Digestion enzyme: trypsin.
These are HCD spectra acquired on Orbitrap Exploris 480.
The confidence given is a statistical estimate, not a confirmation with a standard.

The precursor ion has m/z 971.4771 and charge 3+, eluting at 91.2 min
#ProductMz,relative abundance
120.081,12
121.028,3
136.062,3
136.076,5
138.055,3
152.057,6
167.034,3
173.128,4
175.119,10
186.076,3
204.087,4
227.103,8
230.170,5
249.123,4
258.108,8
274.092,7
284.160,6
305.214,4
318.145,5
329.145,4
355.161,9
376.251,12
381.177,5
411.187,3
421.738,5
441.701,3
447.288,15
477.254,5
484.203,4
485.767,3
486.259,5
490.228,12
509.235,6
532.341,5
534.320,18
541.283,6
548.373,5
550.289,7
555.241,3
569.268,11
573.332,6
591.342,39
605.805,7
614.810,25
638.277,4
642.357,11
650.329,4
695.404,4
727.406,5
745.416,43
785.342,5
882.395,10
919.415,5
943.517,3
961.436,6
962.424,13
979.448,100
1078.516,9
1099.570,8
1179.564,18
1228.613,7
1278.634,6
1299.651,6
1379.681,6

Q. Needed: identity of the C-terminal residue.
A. R, that is, arginine.

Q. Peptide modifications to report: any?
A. Yes. Modification(s): a TMTpro tag on the N-terminus.

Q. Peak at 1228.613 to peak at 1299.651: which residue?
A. The gap is 71.038, which matches alanine (A), residue mass 71.037.

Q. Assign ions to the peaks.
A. y1+ +R 175.119 | y5+ 569.268 | y7+ +SE 785.342 | y8+ +P 882.395 | y8++ 441.701 | y9+ +P 979.448 | y9++ 490.228 | y10+ +V 1078.516 | y11+ +T 1179.564 | y12+ +V 1278.634 | y13+ +T 1379.681 | b1+ +[TMTpro]-A 376.251 | b2+ +A 447.288 | b3+ +S 534.320 | b4+ +G 591.342 | b6+ +PG 745.416 | b9+ +PEQ 1099.570 | b10+ +E 1228.613 | b11+ +A 1299.651 | y9-H2O+ 961.436 | y9-NH3+ 962.424 | b4-H2O+ 573.332 | b6-H2O+ 727.406 | internal PE 227.103 | internal FT 249.123 | internal EQ 258.108 | internal QEA 329.145 | internal PEQ 355.161 | internal PGPE 381.177 | internal PPSE 411.187 | internal PEQE 484.203 | internal PGPEQ 509.235 | internal PEQEA 555.241 | internal PGPEQE 638.277 | F immonium 120.081 | Y immonium 136.076 | whole tag 305.214

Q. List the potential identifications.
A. [TMTpro]-AASGPGPEQEASFTVTVPPSEGSSYR, probability 0.99

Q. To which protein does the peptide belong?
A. Basement membrane-specific heparan sulfate proteoglycan core protein (HSPG2, P98160), residues 2993 to 3018.

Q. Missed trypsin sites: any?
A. It has none.